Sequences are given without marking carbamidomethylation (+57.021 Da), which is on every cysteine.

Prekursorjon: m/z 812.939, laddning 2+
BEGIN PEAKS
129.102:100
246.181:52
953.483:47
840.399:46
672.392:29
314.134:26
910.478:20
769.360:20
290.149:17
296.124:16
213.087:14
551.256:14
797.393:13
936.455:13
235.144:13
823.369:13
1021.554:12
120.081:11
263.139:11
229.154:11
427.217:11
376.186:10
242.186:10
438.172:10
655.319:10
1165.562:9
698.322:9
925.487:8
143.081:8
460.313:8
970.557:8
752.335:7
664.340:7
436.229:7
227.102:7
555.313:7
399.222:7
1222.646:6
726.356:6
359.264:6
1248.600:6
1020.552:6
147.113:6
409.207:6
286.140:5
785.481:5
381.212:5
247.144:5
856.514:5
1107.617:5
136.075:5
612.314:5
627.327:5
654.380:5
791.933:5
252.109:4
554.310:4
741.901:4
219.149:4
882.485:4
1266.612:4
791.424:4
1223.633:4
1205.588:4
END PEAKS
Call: [+43.0058]-VFLDHNALPDTLKV
Probability correct: 0.99
Modified residues: carbamylation on the N-terminus
Elemental formula: C74H117N19O22
Calculated monoisotopic mass: 1623.8621 Da
Source protein: Integrin beta-2 (ITGB2, P05107)
Species: Homo sapiens
Fragment assignments: {"120.081": "immonium F", "143.081": "b1", "213.087": "int. PD", "229.154": "y2-NH3", "242.186": "int. LK", "246.181": "y2", "252.109": "int. HN", "290.149": "b2", "296.124": "int. PDT-H2O", "314.134": "int. PDT", "359.264": "y3", "376.186": "int. FLD", "427.217": "int. LPDT", "436.229": "int. HNAL", "438.172": "int. DHNA", "460.313": "y4", "554.310": "y10 2+", "555.313": "int. PDTLK", "627.327": "a5", "654.380": "y6-H2O", "655.319": "b5", "672.392": "y6", "741.901": "y13 2+", "752.335": "b6-NH3", "769.360": "b6", "785.481": "y7", "823.369": "b7-NH3", "840.399": "b7", "856.514": "y8", "925.487": "a8", "936.455": "b8-NH3", "953.483": "b8", "970.557": "y9", "1107.617": "y10", "1165.562": "b10", "1222.646": "y11", "1248.600": "b11-H2O", "1266.612": "b11"}

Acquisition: organism=Homo sapiens. Sample details: clinical group: histologically normal; time: adult; material: monocytes; extract: basic reversed-phase peptide fractionation; method: basic reversed-phase fractionation, LTQ Orbitrap Elite; fraction: 19. Note that fragmentation was by HCD.